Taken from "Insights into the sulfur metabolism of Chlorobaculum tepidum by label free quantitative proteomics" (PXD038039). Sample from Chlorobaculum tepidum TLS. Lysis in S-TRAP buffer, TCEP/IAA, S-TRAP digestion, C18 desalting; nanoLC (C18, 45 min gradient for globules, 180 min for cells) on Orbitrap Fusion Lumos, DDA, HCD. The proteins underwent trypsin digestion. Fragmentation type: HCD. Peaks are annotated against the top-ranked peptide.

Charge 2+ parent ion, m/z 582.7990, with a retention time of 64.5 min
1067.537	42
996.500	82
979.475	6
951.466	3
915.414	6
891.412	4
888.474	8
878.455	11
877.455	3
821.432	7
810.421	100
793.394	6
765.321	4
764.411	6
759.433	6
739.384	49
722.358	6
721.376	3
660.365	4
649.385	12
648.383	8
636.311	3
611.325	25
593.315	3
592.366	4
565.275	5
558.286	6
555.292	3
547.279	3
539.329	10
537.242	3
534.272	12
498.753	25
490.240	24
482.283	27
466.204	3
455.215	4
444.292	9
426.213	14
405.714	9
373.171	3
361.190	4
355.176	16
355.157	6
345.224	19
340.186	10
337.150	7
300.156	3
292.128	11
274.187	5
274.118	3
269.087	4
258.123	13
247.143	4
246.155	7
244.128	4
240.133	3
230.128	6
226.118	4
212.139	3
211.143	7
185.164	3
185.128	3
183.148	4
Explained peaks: 274.19 -> y2, 345.22 -> y3, 482.28 -> y4, 611.33 -> y5, 739.38 -> y6, 810.42 -> y7, 405.71 -> y7 2+, 996.50 -> y8, 498.75 -> y8 2+, 1067.54 -> y9, 534.27 -> y9 2+, 355.18 -> b3, 426.21 -> b4, 891.41 -> b8, 593.32 -> y5-H2O, 721.38 -> y6-H2O, 722.36 -> y6-NH3, 361.19 -> y6-H2O 2+, 793.39 -> y7-NH3, 979.48 -> y8-NH3, 490.24 -> y8-NH3 2+, 537.24 -> b5-NH3, 230.13 -> int(AW-CO), 258.12 -> int(AW), 466.20 -> int(AQEH)
Best match: PAWAQEHAVR (0.99)
Calculated monoisotopic mass: 1163.5836 Da; Precursor mass error: -0.1 ppm; Explained intensity: 70%; Bonds covered: 8 of 9; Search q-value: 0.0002; Protein match: Pentapeptide repeat family protein (CT0918, Q8KDX6); Species: Chlorobaculum tepidum; Observed mass: 1163.583 Da; Order not shown by the fragments: V9-R10